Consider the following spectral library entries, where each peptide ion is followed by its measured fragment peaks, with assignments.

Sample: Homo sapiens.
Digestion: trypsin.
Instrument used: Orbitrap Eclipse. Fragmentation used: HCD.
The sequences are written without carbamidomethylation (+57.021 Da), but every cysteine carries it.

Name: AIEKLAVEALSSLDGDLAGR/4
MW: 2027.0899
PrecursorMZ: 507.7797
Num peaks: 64
129.102 36
157.133 353 a2+
158.092 66 y1-NH3+
173.056 69 internal DG
173.128 116 internal LS-CO
175.071 40 internal SS
175.119 133 y1+
183.113 44 internal LS-H2O
185.128 212 b2+
198.087 36
201.087 40 internal EA
201.123 137 internal LS
208.635 76 y4++
215.114 63 y2-NH3+
229.118 94 internal VE
232.140 370 y2+
240.134 38
254.150 63
270.145 66
286.148 69 y3-NH3+
288.083 109 internal DGD
303.178 999 y3+
311.172 57
314.172 43 b3+
316.150 40 internal SLD
325.188 41
383.155 46
401.167 38 internal LDGD
403.182 46 internal SSLD
416.262 614 y4+
427.753 130 b8++
442.266 61 b4+
463.272 248 b9++
519.813 47 b10++
531.290 205 y5+
541.335 67
554.323 58 b11-H2O++
555.348 79 b5+
563.329 38 b11++
570.300 48 y6-H2O+
588.310 611 y6+
612.371 66
626.388 233 b6+
670.377 73
680.444 81
685.327 142 y7-H2O+
703.337 779 y7+
723.402 51
725.454 230 b7+
741.414 127
798.406 56 y8-H2O+
812.456 36
816.419 94 y8+
826.479 40
836.483 52 b8-H2O+
854.497 312 b8+
903.452 74 y9+
907.531 60 b9-H2O+
923.522 56
925.534 605 b9+
990.484 78 y10+
1038.619 97 b10+
1107.637 38 b11-H2O+
1176.659 41
Conf.: 99%